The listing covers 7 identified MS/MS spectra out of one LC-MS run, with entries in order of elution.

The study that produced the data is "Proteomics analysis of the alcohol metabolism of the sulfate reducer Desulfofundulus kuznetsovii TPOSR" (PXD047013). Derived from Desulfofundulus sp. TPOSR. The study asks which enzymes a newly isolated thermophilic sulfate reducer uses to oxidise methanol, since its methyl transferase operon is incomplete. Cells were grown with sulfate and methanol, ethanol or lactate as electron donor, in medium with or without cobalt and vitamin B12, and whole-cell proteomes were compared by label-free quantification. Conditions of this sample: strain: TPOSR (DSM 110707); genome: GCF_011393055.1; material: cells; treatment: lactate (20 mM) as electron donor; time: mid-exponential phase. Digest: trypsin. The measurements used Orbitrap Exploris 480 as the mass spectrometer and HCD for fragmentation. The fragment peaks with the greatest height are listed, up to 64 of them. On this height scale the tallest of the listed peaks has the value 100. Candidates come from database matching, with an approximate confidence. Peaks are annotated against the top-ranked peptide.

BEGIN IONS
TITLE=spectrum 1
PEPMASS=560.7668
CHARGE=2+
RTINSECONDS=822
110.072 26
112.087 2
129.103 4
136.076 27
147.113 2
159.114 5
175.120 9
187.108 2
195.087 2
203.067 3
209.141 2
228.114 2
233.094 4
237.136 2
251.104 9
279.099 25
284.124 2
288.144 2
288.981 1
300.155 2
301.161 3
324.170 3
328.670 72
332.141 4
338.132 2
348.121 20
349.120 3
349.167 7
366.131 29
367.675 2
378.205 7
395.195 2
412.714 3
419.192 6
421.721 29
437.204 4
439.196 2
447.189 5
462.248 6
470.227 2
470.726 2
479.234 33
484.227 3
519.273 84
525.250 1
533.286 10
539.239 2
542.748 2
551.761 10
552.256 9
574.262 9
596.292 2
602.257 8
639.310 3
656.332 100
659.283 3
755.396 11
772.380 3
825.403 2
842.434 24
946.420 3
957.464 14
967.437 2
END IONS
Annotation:
  110.07 H immonium
  112.09 R-17 immonium
  136.08 Y immonium
  159.11 int SV-28
  175.12 y1
  187.11 int SV
  195.09 int HG
  203.07 int DS
  209.14 int VH-28
  237.14 int VH
  251.10 a2
  279.10 b2
  324.17 int SVH
  328.67 y5^2+
  332.14 y2-17
  338.13 a3
  348.12 b3-18
  349.17 y2
  366.13 b3
  378.21 y6^2+
  412.71 y7-18^2+
  421.72 y7^2+
  439.20 int DSVH
  447.19 b4-18
  462.25 y3
  470.23 y8-18^2+
  479.23 y8^2+
  519.27 y4
  551.76 precursor-18^2+
  552.26 precursor-17^2+
  574.26 a5
  602.26 b5
  639.31 y5-17
  656.33 y5
  659.28 b6
  755.40 y6
  825.40 y7-17
  842.43 y7
  946.42 b8
  957.46 y8
Leading candidate: YDSVHGIC(pam)R
How sure: high, 99%
Other contenders: none in contention
Explained intensity: 90%
Cleavages seen: 8 of 8
Protein: Glyceraldehyde-3-phosphate dehydrogenase (SAMN02745219_00963, A0A1M6DLS5)
Location: 47-55
Observed mass: 1119.519 Da

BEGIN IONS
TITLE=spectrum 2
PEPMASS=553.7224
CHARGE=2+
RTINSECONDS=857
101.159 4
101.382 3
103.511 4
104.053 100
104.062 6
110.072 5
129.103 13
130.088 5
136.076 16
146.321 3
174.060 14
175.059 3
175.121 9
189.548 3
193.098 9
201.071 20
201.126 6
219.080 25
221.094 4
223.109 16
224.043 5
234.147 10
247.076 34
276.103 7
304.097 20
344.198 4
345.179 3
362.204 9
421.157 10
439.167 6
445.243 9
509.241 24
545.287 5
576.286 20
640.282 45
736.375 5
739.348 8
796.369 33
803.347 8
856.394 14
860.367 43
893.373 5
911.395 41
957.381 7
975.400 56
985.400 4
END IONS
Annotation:
  104.05 M immonium
  129.10 y1-18
  130.09 y1-17
  136.08 Y immonium
  193.10 int GY-28
  219.08 a2
  221.09 int GY
  234.15 y2
  247.08 b2
  276.10 a3
  304.10 b3
  344.20 y3-18
  345.18 y3-17
  362.20 y3
  445.24 y4-64
  509.24 y4
  576.29 y5-64
  640.28 y5
  739.35 y6-64
  796.37 y7-64
  803.35 y6
  860.37 y7
  911.40 y8-64
  957.38 y8-18
  975.40 y8
Leading candidate: MDGYMM(ox)QSK
How sure: high, 99%
Other contenders: none in contention
Explained intensity: 79%
Cleavages seen: 7 of 8
Observed mass: 1105.430 Da

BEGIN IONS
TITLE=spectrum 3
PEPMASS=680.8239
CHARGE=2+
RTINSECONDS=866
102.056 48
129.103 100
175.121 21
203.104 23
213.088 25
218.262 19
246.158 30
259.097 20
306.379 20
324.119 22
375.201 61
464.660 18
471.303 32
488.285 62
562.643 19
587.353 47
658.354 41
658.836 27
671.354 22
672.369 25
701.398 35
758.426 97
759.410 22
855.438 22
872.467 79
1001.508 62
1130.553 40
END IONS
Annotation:
  102.06 a1
  175.12 y1
  203.10 a2
  213.09 b2-18
  246.16 y2
  259.10 int EE
  375.20 y3
  488.29 y4
  587.35 y5
  701.40 y6
  758.43 y7
  855.44 y8-17
  872.47 y8
  1001.51 y9
  1130.55 y10
Leading candidate: ETEENGNVIEAR
How sure: high, 99%
Other contenders: none in contention
Explained intensity: 65%
Cleavages seen: 10 of 11
Protein: mannose-1-phosphate guanylyltransferase (SAMN02745219_01535, A0A1M6FSL7)
Location: 284-295
Observed mass: 1359.633 Da

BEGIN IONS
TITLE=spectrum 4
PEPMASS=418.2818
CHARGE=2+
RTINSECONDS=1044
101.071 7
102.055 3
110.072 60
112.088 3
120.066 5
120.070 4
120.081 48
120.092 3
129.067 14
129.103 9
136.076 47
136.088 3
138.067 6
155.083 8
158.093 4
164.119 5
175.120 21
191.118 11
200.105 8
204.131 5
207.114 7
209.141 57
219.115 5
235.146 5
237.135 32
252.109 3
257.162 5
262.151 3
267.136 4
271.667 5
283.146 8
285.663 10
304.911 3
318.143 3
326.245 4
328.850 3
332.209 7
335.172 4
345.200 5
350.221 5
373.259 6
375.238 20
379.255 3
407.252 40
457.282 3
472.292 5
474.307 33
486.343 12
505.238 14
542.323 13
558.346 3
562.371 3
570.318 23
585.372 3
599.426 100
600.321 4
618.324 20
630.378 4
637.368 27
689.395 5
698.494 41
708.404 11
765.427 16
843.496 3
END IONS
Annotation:
  110.07 H immonium
  112.09 R-17 immonium
  158.09 y1-17
  175.12 y1
  209.14 a2
  237.14 b2
  257.16 y2-17
  326.25 int VLI
  332.21 b3-18
  350.22 b3
  373.26 y3
  486.34 y4
  562.37 b5
  599.43 y5
  698.49 y6
Leading candidate: HVLIVVR
How sure: high, 99%
Other contenders: none in contention
Explained intensity: 42%
Cleavages seen: 6 of 6
Protein: Uncharacterized membrane-anchored protein (SAMN02745219_02224, A0A1M6I6V6)
Location: 168-174
Observed mass: 834.549 Da
Probable second peptide in the scan: AGAYVLSR (2+, m/z 418.74): b2 129.07, b3 200.11, y2 262.15, y3 375.24, y4 474.31, y5 637.37, y6 708.40, y7 765.43

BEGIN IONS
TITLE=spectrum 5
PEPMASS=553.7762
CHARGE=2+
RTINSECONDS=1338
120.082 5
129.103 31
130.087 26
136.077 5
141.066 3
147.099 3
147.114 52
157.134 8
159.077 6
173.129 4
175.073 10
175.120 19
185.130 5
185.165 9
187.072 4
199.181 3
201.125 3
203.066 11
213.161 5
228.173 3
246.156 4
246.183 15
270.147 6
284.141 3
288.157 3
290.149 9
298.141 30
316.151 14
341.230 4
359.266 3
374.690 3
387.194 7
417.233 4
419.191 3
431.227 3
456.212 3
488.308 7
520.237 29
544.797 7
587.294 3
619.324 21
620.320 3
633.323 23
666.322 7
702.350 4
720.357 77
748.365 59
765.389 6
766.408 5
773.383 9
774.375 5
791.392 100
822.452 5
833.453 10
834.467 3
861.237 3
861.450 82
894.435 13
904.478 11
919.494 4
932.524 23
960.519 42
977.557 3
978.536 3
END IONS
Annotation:
  141.07 int AS-18
  159.08 int AS
  173.13 int SI-28
  175.07 a2
  175.12 y1
  201.13 int SI
  203.07 b2
  288.16 a3
  290.15 y2
  298.14 b3-18
  316.15 b3
  387.19 b4
  419.19 y3
  456.21 b5-18
  520.24 y4
  633.32 y5
  702.35 y6-18
  720.36 y6
  773.38 y7-18
  774.38 y7-17
  791.39 y7
  904.48 y8
Leading candidate: DSIASITEDR
How sure: fairly high, 90%
Other contenders: none in contention
Explained intensity: 43%
Cleavages seen: 8 of 9
Protein: L-lactate permease (SAMN02745219_00334, A0A1M6B7A5)
Location: 104-113
Observed mass: 1105.538 Da
Probable second peptide in the scan: ALRYDELVK (2+, m/z 553.82): y1 147.11, b2 185.13, y2 246.18, b3 341.23, y3 359.27, y4 488.31, b5 619.32, b6 748.37, b7 861.45, b8 960.52

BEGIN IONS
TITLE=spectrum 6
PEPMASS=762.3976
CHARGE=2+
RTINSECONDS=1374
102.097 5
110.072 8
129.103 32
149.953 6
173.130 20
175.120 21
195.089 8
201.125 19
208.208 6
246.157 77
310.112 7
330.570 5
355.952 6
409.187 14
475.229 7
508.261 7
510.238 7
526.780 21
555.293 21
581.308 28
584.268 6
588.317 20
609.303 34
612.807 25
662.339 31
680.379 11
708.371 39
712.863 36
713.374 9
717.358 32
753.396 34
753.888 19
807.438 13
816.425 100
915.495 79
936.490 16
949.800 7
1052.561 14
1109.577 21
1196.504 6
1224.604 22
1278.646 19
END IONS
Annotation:
  110.07 H immonium
  173.13 a2
  175.12 y1
  195.09 int GH
  201.13 b2
  246.16 y2
  409.19 int VDGH
  475.23 y4
  526.78 y9^2+
  555.29 y10^2+
  581.31 a6
  588.32 y5
  609.30 b6
  612.81 y11^2+
  662.34 y12^2+
  680.38 a7
  708.37 b7
  712.86 y13^2+
  717.36 y6
  753.40 precursor-18^2+
  753.89 precursor-17^2+
  807.44 b8
  816.43 y7
  915.50 y8
  936.49 b9
  1052.56 y9
  1109.58 y10
  1224.60 y11
  1278.65 b12
Leading candidate: VTVDGHVVEINDAR
How sure: high, 99%
Other contenders: none in contention
Explained intensity: 88%
Cleavages seen: 12 of 13
Protein: NAD(P)-dependent iron-only hydrogenase catalytic subunit (SAMN02745219_02958, A0A1M6KRP4)
Location: 10-23
Observed mass: 1522.781 Da

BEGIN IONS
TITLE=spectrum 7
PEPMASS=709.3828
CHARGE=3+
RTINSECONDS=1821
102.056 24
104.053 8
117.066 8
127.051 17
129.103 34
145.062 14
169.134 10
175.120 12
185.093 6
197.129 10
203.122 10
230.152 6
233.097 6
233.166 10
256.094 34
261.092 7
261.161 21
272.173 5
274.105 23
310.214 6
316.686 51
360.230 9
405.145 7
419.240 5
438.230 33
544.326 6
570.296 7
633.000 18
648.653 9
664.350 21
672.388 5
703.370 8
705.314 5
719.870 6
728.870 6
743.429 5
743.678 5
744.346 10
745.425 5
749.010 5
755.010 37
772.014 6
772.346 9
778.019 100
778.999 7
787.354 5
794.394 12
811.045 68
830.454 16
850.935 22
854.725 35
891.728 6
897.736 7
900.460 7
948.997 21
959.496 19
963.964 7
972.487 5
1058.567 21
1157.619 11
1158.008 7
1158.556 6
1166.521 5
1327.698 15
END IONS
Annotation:
  102.06 E immonium
  104.05 M immonium
  175.12 y1
  230.15 b2
  570.30 b10^2+
  633.00 y16^3+
  664.35 y11^2+
  719.87 y12-18^2+
  728.87 y12^2+
  745.43 y6
  794.39 y13^2+
  850.94 y14^2+
  949.00 y16^2+
  1327.70 y11
Leading candidate: KTPVLMEPDQELDKIVDR
How sure: high, 99%
Other contenders: none in contention
Explained intensity: 19%
Cleavages seen: 8 of 17
Protein: Tetratricopeptide repeat-containing protein (SAMN02745219_01512, A0A1M6FQ53)
Location: 329-346
Observed mass: 2125.127 Da